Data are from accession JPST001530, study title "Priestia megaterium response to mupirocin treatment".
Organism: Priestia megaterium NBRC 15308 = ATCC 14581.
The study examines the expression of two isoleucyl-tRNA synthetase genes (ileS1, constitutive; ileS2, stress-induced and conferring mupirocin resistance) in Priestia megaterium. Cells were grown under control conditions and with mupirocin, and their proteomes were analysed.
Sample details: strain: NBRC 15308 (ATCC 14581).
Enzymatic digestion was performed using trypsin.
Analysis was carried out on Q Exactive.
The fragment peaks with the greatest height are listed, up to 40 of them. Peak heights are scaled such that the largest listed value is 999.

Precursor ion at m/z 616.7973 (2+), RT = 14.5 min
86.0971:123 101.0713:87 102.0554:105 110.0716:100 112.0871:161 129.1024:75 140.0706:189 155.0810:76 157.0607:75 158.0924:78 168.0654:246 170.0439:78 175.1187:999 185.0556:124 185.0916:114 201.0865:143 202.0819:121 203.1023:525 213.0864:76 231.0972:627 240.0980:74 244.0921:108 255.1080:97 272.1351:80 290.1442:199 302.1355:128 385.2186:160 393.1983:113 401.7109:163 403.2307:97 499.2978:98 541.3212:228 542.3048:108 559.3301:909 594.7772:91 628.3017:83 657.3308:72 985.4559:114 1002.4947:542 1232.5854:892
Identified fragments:
175.1187 y1 +R
290.1442 y2 +D
559.3301 y4 +IR
401.7109 y6²⁺ +QD
1002.4947 y8 +AE
231.0972 b2 +TE
302.1355 b3 +A
158.0924 y1-NH3
272.1351 y2-H2O
541.3212 y4-H2O
542.3048 y4-NH3
657.3308 y5-NH3
393.1983 y6-NH3²⁺
213.0864 b2-H2O
203.1023 a2
1232.5854 precursor
201.0865 int. EA
244.0921 int. QD
385.2186 int. DIR
86.0971 imm. L/I
101.0713 imm. Q
102.0554 imm. E
112.0871 imm. R-NH3
Suggested sequence: TEAEQDIRDR (high)
Modified residues: none | Formula: C48H81N17O21 | Error: +0.6 ppm | Share of listed intensity explained: 78% | Backbone bonds with an ion: 6 of 9 | From protein: Ribonuclease Y (rny, A0A0B6ALF6) | Measured neutral mass: 1231.580 Da | Order not fixed by the main ion series: T1-E2, Q5-D6, I7-R8